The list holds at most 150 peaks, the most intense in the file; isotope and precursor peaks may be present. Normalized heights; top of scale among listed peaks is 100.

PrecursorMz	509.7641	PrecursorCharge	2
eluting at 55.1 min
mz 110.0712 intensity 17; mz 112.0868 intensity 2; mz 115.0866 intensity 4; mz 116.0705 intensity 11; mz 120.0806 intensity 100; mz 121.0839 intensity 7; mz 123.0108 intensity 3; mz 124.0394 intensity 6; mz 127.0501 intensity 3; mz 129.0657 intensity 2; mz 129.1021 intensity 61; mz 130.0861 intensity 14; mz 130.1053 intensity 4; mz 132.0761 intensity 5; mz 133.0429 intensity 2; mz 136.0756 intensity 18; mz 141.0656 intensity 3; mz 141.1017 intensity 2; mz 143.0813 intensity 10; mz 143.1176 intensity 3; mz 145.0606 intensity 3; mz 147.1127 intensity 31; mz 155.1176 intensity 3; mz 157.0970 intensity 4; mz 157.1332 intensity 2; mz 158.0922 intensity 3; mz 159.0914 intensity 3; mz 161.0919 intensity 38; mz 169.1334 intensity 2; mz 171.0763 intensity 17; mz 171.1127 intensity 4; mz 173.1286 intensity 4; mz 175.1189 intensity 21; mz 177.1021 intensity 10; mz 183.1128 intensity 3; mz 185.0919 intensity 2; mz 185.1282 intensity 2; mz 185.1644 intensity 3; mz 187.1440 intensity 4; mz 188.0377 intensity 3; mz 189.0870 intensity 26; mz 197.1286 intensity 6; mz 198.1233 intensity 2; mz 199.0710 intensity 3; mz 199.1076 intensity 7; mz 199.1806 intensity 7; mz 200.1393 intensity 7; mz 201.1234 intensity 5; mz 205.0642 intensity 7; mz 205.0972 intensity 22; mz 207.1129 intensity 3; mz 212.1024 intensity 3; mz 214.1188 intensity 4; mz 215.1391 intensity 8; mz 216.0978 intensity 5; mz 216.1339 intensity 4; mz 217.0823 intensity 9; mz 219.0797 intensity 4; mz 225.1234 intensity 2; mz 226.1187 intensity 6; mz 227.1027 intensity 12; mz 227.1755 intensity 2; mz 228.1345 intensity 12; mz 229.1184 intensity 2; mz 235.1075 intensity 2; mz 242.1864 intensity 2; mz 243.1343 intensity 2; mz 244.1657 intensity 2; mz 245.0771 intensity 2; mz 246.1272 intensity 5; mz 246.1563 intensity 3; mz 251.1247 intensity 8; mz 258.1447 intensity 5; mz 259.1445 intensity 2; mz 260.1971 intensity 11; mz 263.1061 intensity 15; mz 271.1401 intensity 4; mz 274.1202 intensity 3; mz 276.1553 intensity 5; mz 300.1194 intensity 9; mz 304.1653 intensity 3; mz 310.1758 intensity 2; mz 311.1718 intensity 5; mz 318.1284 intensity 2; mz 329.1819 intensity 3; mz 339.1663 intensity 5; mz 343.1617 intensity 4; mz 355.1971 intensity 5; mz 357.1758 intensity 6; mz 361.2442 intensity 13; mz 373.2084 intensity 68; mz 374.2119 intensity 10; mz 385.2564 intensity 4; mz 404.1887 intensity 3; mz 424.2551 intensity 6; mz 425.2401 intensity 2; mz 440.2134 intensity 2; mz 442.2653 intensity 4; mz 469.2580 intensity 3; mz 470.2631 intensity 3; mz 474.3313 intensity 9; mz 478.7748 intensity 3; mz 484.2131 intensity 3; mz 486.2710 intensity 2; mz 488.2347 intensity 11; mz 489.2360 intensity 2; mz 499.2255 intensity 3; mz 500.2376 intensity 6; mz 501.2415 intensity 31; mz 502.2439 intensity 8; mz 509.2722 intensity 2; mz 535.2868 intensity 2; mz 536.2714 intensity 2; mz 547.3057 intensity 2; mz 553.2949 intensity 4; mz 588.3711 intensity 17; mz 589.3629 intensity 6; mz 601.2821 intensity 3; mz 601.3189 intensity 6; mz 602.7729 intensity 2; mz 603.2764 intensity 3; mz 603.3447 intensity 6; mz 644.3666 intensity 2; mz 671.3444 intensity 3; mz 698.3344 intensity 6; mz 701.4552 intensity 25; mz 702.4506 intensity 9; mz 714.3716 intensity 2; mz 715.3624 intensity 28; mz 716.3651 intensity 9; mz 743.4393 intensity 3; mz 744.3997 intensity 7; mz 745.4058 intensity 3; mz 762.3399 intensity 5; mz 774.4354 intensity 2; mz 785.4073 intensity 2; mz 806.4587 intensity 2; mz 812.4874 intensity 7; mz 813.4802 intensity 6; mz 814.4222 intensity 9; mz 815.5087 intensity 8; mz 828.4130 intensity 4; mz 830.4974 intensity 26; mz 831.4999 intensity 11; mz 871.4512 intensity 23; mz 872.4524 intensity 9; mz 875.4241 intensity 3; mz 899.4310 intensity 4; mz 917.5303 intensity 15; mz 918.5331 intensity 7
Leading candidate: FGVNLDPEK [0.99]
Modifications: none; Monoisotopic mass: 1017.5131 Da; Share of listed intensity explained: 38%; Residues the ladder does not order: none
Peak annotations: 120.0806 Imm-F, 121.0839 Imm-F 13C, 129.1021 y1-18, 130.0861 y1-17, 130.1053 y1-18 13C, 147.1127 y1, 177.1021 a2, 205.0972 b2, 258.1447 y2-18, 271.1401 internal-GVN, 276.1553 y2, 304.1653 b3, 343.1617 internal-NLD, 355.1971 y3-18, 373.2084 y3, 374.2119 y3 13C, 440.2134 internal-NLDP, 488.2347 y4, 489.2360 y4 13C, 601.3189 y5, 698.3344 y6-17, 715.3624 y6, 716.3651 y6 13C, 814.4222 y7, 871.4512 y8, 872.4524 y8 13C

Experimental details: Digest: trypsin. MS2 spectra: HCD, acquired on Orbitrap Exploris 480.